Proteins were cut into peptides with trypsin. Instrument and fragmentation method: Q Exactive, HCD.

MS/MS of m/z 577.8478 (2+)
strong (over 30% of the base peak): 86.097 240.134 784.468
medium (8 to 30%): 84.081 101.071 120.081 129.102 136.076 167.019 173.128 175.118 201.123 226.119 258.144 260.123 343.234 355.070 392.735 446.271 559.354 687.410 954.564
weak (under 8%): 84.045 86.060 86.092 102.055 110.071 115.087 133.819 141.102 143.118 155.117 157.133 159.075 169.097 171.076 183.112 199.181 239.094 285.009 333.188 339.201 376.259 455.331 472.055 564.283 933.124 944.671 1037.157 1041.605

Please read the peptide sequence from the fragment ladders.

The precursor m/z of 577.8478 at charge 2+ translates to a neutral mass of 1153.681 Da.

In the y series, reading runs from the C-terminus and begins at water plus a proton (19.018):
y1 175.118: +156.100 = R
y3 333.188: +158.070 = maybe A + S, or G + T; order not shown
y4 446.271: +113.083 = L/I
y5 559.354: +113.083 = L/I
y6 687.410: +128.056 = Q
y7 784.468: +97.058 = P
y9 954.564: +170.096 = maybe A + V, or G + L/I; order not shown
y10 1041.605: +87.041 = S
Subtracting the last y ion from MH+: 113.08 = L/I

The b ions, taken from the N-terminus, build up from a proton (1.007):
b2 201.123: +200.116 = maybe L/I + S, or T + V; order not shown
b3 258.144: +57.021 = G

From b 258.144, y 784.468 and the neutral mass: 113.08 = L/I

Partial sequence: LSGLPQLL[158.070 Da]R. Leu and Ile weigh the same, so both are written L.

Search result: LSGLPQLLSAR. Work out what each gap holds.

SA accounts for the 158.070 gap (calc. 158.069).
The whole peptide comes to 1153.682 Da, against 1153.681 measured.

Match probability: 99%
Peaks accounted for: 84.045 is Imm-Q-NH3, 86.097 is Imm-L/I, 101.071 is Imm-Q, 159.075 is internal SA, 173.128 is a(2), 175.118 is y(1), 183.112 is b(2)-H2O, 201.123 is b(2), 226.119 is internal PQ, 240.134 is b(3)-H2O, 258.144 is b(3), 333.188 is y(3), 339.201 is internal LPQ, 392.735 is y(7)++, 446.271 is y(4), 559.354 is y(5), 687.410 is y(6), 784.468 is y(7), 954.564 is y(9), 1041.605 is y(10)